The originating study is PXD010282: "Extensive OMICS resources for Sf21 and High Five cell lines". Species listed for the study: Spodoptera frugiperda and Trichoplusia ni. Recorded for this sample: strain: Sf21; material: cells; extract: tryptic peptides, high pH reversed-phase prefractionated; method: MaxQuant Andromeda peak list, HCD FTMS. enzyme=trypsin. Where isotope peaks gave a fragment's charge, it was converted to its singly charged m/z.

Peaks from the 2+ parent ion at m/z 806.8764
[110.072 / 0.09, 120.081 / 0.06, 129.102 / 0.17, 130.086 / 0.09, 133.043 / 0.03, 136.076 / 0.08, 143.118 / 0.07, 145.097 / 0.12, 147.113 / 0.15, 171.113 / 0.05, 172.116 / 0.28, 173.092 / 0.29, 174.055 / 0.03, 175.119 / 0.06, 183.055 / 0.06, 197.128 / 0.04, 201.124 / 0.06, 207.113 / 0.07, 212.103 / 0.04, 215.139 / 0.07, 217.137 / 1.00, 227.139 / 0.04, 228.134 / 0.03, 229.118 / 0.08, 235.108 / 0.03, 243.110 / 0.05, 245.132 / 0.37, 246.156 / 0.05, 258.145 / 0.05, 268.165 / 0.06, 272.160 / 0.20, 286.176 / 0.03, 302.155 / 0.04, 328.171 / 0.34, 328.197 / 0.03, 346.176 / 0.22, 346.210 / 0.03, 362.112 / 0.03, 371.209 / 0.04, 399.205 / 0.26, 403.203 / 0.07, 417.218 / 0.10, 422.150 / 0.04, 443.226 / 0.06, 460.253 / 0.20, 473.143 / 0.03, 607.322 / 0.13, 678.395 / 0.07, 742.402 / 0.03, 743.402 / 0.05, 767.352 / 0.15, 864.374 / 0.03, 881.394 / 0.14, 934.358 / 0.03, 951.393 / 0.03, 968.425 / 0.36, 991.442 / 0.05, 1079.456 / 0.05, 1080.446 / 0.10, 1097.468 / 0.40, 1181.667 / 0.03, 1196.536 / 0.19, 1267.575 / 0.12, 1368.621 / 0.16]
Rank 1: MITAVESNC(cam)FNQAK (99%)
Molecular formula: C67H109N19O23S2
Theoretical neutral mass: 1611.7385 Da
Matched intensity: 82%
Observed mass: 1611.738 Da
Residues whose order the peaks leave open: M1-I2, Q12-A13
Identified fragments:
imm(F) 120.08
y1-18 129.10
y1-17 130.09
imm(C(cam)) 133.04
int. AV-28 143.12
int. TA-28 145.10
y1 147.11
int. AV 171.11
int. TA 173.09
int. IT-18 197.13
y2-17 201.12
int. IT 215.14
a2 217.14
int. VE 229.12
int. NQ 243.11
b2 245.13
int. ITA-18 268.17
int. TAV 272.16
int. ITA 286.18
b3-18 328.17
y3-18 328.20
b3 346.18
y3 346.21
int. SNC(cam) 362.11
b4-18 399.21
b4 417.22
int. NC(cam)F 422.15
y4-17 443.23
y4 460.25
y5 607.32
y6 767.35
y7-17 864.37
y7 881.39
y8-17 951.39
y8 968.43
y9-18 1079.46
y9-17 1080.45
y9 1097.47
y10 1196.54
y11 1267.58
y12 1368.62